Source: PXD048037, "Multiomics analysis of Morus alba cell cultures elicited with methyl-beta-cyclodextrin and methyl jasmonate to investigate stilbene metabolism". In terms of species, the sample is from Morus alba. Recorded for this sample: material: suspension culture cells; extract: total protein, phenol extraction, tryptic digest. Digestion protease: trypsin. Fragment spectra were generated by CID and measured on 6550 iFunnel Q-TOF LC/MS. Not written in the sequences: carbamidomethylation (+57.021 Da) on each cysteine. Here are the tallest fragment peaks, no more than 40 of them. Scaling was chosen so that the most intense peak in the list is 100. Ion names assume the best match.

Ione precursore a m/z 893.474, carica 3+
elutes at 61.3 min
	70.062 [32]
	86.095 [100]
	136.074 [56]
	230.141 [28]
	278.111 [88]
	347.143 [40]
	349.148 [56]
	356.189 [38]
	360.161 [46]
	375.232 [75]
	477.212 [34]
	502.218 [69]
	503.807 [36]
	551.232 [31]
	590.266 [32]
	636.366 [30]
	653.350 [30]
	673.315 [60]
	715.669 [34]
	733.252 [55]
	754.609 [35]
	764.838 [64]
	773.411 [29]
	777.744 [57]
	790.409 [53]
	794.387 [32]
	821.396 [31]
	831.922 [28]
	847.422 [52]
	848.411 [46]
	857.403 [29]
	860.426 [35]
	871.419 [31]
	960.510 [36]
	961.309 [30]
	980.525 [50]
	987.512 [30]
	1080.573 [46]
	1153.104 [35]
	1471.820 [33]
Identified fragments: imm(L/I) at 86.095, b2+ at 278.111, y3+ at 375.232, b5-NH3+ at 502.218, b3+ at 349.148, imm(Y) at 136.074, y7+ at 790.409, y8+ at 847.422, y21++ at 1080.573, internal NAGI at 356.189, y9+ at 960.510, imm(P) at 70.062, b16-H2O++ at 794.387, y19++ at 987.512
ID: YNAGISVTKPD(me)SSASIILGDKGDSIR [30%] or YNAGISVTK(me)PDSSASIILGDKGDSIR [10%]
Neutral mass: 2677.400 Da